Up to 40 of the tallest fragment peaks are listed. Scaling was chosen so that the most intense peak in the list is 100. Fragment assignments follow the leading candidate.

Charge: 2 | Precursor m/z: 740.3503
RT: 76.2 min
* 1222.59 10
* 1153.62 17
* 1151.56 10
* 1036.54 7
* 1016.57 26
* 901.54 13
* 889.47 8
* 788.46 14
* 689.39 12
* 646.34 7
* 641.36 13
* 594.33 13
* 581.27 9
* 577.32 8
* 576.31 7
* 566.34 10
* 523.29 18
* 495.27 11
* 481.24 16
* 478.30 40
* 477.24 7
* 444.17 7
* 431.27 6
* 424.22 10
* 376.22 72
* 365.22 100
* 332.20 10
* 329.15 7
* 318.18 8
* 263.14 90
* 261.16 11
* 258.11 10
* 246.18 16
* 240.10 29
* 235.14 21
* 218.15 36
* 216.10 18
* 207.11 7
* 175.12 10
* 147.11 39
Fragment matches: {"147.11": "y1 +K", "246.18": "y2 +V", "646.34": "y6", "889.47": "y8 +DK", "1036.54": "y9 +F", "1151.56": "y10 +D", "1222.59": "y11 +A", "258.11": "b2 +[Acetyl]-SQ", "329.15": "b3 +A", "444.17": "b4 +D", "240.10": "b2-H2O"}
Top hit: [Acetyl]-SQADFDKAAEEVK
P(correct): 0.99
Runners-up: none
Chemical formula: C63H98N16O25
Theoretical neutral mass: 1478.6889 Da
Mass error: -1.9 ppm
Bonds covered: 7 of 12
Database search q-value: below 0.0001
Protein: Acyl-CoA-binding protein (Dbi, P11030)
Measured neutral mass: 1478.686 Da

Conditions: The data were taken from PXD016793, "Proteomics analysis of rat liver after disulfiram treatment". This one is from Rattus norvegicus. Experimental condition: strain: Sprague-Dawley; material: liver; treatment: disulfiram; dose: 100 mg/kg body weight; medium: standard diet; time: 12 weeks. Protein digestion was performed with trypsin. Which instrument and fragmentation? Q Exactive and HCD.